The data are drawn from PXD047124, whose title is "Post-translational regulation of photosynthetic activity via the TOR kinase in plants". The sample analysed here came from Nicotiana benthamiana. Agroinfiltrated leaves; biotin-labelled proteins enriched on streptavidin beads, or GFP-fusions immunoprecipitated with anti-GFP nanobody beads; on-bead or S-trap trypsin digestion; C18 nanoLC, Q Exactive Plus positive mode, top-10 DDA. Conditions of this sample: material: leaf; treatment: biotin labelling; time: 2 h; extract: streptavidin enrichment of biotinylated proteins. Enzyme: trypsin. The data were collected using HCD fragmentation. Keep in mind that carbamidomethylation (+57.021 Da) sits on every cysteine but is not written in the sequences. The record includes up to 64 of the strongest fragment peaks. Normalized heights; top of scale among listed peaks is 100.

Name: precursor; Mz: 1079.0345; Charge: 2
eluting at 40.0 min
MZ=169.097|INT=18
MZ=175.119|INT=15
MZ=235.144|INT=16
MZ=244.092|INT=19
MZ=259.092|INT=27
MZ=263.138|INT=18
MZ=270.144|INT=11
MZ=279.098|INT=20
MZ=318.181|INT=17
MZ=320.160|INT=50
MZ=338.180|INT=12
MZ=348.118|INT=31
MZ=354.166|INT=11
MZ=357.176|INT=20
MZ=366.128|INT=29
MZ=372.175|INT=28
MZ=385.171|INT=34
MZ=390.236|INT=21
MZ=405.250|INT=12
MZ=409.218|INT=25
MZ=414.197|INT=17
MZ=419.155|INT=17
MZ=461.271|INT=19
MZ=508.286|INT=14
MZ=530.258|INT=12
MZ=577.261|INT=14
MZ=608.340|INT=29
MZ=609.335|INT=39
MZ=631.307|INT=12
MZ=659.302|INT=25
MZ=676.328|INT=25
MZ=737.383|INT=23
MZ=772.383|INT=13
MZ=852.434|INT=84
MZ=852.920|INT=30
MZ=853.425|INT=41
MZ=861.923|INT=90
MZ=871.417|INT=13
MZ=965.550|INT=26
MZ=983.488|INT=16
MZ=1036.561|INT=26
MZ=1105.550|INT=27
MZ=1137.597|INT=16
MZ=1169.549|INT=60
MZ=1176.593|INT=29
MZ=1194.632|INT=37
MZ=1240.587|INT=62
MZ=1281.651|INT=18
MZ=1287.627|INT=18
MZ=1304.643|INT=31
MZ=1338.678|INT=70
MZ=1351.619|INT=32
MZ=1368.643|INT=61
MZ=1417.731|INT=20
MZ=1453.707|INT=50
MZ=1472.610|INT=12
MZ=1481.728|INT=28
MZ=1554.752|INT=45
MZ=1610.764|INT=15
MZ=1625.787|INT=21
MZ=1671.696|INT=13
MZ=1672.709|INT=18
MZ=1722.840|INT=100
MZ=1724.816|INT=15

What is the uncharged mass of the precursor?
Applying (m/z − 1.00728) × 2 yields 2156.054 Da.

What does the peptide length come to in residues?
Peptide length = 20 residues.

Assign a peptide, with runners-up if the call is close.
1. VYGLNEIQAGEM[Oxidation]VEFASGVK | almost certain, 99%

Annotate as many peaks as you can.
1240.587 y12, 1368.643 y13, 1169.549 y11, 320.160 b3, 1351.619 y13-NH3, 1304.643 y13-CH4SO, 608.340 y6, 1176.593 y12-CH4SO, 1481.728 y14, 1105.550 y11-CH4SO, 676.328 b6, 659.302 b6-NH3, 737.383 y7, 390.236 y4, 1417.731 y14-CH4SO, 357.176 internal LNE, 461.271 y5, 263.138 b2, 414.197 internal GLNE, 235.144 a2, 983.488 y9, 1724.816 y16, 1610.764 y15, 772.383 b7-NH3, 530.258 b5-NH3

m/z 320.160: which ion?
You are looking at b3 at m/z 320.160, which corresponds to the first 3 residues (VYG), charge 1+.

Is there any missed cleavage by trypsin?
No.

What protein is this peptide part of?
ATP synthase subunit alpha (atp1, A0A142I0Z1, Nicotiana sylvestris), residues 43 to 62; it is shared, with other genes numbering 1.